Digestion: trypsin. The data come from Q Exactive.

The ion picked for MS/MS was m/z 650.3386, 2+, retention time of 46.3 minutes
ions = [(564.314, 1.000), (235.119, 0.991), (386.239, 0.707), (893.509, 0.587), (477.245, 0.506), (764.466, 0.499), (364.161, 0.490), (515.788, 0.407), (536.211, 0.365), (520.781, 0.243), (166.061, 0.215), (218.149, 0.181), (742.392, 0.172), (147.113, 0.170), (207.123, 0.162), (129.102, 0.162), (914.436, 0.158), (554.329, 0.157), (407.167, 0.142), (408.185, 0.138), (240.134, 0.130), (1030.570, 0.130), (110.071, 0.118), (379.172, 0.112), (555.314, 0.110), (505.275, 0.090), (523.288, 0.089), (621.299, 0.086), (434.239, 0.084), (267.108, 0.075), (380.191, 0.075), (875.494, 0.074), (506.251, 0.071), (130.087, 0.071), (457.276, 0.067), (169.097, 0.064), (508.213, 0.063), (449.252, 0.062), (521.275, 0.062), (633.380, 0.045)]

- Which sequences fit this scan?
  GDPHELPPAPAAK (0.98)

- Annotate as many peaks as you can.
  147.113 [y(1)] | 218.149 [y(2)] | 386.239 [y(4)] | 457.276 [y(5)] | 554.329 [y(6)] | 764.466 [y(8)] | 893.509 [y(9)] | 1030.570 [y(10)] | 515.788 [y(10)²⁺] | 564.314 [y(11)²⁺] | 407.167 [b(4)] | 536.211 [b(5)] | 914.436 [b(9)] | 506.251 [b(10)²⁺] | 129.102 [y(1)-H2O] | 130.087 [y(1)-NH3] | 875.494 [y(9)-H2O] | 555.314 [y(11)-H2O²⁺] | 379.172 [a(4)] | 508.213 [a(5)] | 169.097 [int(PA)] | 207.123 [int(PH-CO)] | 235.119 [int(PH)] | 240.134 [int(APA)] | 267.108 [int(HE)] | 364.161 [int(PHE)] | 380.191 [int(HEL)] | 434.239 [int(PPAPA)] | 477.245 [int(PHEL)] | 505.275 [int(PPAPAA)] | 110.071 [H immonium]

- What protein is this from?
  Probable transporter (PA4218, Q9HWG8), residues 194 to 206.

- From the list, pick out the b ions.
  b4, b5, b9 and b10.

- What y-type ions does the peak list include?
  y1, y2, y4, y5, y6, y8, y9, y10 and y11.